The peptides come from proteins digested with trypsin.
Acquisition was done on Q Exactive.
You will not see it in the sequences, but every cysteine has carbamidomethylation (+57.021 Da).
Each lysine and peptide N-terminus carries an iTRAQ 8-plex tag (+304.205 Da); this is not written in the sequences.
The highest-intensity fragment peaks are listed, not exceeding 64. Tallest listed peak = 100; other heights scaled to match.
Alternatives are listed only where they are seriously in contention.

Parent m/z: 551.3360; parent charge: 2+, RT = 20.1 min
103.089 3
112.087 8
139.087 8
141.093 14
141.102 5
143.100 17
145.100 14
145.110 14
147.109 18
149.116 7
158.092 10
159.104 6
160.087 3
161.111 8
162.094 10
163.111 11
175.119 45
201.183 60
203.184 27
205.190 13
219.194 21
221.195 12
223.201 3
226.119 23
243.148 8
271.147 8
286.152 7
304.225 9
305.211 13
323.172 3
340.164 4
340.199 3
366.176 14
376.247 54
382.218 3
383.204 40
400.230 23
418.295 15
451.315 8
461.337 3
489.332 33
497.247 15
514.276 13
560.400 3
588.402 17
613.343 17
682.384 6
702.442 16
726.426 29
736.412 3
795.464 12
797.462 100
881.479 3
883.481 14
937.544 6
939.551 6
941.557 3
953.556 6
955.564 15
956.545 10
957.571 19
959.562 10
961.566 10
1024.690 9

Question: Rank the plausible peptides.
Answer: ALVNPQR (98%)

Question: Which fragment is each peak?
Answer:
175.12 → y1 +R
400.23 → y3 +PQ
514.28 → y4 +N
613.34 → y5 +V
726.43 → y6 +L
376.25 → b1 +A
489.33 → b2 +L
588.40 → b3 +V
702.44 → b4 +N
158.09 → y1-NH3
286.15 → y2-NH3
382.22 → y3-H2O
383.20 → y3-NH3
497.25 → y4-NH3
461.34 → a2
340.16 → int. NPQ
112.09 → Imm-R-NH3
305.21 → whole tag

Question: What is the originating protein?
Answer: Basement membrane-specific heparan sulfate proteoglycan core protein (HSPG2, P98160), residues 1357 to 1363.

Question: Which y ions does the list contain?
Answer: y1, y3, y4, y5 and y6.